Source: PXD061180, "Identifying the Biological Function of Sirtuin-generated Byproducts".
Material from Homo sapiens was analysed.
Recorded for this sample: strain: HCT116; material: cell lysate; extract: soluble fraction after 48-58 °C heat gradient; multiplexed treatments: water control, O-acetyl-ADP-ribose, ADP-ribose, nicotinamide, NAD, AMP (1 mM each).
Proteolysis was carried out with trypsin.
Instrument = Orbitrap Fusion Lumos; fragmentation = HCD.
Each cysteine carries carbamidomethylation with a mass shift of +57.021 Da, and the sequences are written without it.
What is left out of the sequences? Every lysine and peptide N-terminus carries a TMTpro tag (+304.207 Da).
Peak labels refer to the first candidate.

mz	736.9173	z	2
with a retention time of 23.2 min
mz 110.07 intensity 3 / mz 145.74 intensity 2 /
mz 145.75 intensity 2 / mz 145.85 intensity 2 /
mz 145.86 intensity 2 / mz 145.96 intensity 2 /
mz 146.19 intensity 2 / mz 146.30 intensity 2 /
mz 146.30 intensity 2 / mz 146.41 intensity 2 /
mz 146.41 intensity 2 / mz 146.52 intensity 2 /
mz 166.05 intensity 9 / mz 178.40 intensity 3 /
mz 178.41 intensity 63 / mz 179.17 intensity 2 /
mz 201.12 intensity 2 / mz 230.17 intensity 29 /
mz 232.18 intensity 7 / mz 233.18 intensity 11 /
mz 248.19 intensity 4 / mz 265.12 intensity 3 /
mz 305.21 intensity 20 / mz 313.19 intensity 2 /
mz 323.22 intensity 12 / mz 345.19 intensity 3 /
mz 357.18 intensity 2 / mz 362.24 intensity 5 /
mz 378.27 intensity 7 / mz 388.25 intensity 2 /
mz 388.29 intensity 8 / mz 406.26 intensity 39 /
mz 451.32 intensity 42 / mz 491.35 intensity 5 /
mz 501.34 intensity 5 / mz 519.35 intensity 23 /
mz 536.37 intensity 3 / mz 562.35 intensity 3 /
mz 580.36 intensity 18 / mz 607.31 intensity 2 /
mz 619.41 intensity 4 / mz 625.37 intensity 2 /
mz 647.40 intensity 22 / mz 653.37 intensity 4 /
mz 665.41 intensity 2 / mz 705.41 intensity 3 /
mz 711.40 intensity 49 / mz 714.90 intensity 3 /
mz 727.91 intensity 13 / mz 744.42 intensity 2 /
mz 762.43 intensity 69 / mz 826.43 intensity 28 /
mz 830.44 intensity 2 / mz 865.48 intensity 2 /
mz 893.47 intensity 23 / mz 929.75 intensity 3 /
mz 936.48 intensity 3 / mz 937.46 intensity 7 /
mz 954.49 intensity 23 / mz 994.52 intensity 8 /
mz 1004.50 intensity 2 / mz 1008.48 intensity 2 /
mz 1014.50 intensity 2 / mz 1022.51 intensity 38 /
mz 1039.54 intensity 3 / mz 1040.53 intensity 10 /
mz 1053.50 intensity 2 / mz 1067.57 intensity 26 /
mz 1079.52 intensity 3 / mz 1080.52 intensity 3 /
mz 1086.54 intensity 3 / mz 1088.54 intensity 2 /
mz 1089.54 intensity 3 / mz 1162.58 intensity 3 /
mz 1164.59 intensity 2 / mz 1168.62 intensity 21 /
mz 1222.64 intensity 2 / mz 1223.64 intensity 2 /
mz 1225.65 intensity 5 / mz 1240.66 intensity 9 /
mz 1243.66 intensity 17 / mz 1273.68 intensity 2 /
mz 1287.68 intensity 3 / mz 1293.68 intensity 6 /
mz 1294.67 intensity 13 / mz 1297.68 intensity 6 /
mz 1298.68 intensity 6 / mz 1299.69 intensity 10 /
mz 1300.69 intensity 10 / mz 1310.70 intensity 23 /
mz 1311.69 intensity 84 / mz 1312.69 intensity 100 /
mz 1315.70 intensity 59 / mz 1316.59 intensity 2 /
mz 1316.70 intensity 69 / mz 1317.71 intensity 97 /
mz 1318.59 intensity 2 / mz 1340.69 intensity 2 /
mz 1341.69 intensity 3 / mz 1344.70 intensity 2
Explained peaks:
305.21: whole tag
357.18: int. LQD
378.27: a1
406.26: b1
451.32: y1
491.35: a2
501.34: b2-18
519.35: b2
562.35: y2-18
580.36: y2
619.41: a3
647.40: b3
711.40: y3
727.91: precursor-18(2+)
744.42: b4-18
762.43: b4
826.43: y4
865.48: a5
893.47: b5
936.48: y5-18
937.46: y5-17
954.49: y5
994.52: a6
1004.50: b6-18
1022.51: b6
1067.57: y6
Candidate: TLQDMEK
Probability correct: 99%
Runners-up: none in contention
Calculated monoisotopic mass: 1471.8202 Da; Error: -0.1 ppm; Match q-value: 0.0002; From protein: Transport and Golgi organization protein 1 homolog (MIA3, Q5JRA6); Location: 161-167; Residues whose order the peaks leave open: none